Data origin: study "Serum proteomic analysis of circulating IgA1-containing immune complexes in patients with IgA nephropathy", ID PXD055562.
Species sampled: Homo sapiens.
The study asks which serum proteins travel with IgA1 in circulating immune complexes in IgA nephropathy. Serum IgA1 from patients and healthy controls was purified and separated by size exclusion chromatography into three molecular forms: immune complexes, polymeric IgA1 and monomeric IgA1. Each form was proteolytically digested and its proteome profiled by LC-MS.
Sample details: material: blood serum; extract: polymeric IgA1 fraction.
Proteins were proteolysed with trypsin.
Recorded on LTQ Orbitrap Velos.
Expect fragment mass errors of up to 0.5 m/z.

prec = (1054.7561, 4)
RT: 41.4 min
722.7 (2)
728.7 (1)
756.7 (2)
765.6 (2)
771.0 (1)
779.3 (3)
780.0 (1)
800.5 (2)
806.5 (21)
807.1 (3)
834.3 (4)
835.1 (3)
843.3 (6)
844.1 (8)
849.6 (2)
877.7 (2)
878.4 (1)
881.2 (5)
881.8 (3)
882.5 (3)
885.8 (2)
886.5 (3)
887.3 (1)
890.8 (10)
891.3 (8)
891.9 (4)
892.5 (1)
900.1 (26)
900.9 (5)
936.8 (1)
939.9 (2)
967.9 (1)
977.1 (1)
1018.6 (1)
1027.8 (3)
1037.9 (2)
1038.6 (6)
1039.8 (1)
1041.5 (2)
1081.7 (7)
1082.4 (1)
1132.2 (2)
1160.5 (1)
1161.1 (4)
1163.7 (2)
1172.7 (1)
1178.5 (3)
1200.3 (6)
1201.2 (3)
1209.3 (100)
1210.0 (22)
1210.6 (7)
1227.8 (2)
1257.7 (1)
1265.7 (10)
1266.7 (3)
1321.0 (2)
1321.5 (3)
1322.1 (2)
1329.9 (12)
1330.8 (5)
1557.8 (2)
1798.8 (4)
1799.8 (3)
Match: TPFVTHPGYDTGNGIQLPGTSGQQPSVGQQMIFEEHGFR selected as M+1 (fairly high)
Modifications: none
Calculated mass: 4213.9916 Da
Cleavages seen: 6 of 38
Marked peaks:
- 779.3: b15 2+
- 806.5: y22 3+
- 843.3: b16 2+
- 900.1: b17 2+
- 1027.8: b20 2+
- 1081.7: y19 2+
- 1132.2: y20 2+
- 1178.5: y33 3+
- 1209.3: y22 2+
- 1265.7: y23 2+
- 1329.9: y24 2+
- 1798.8: b17
- 1799.8: b17 13C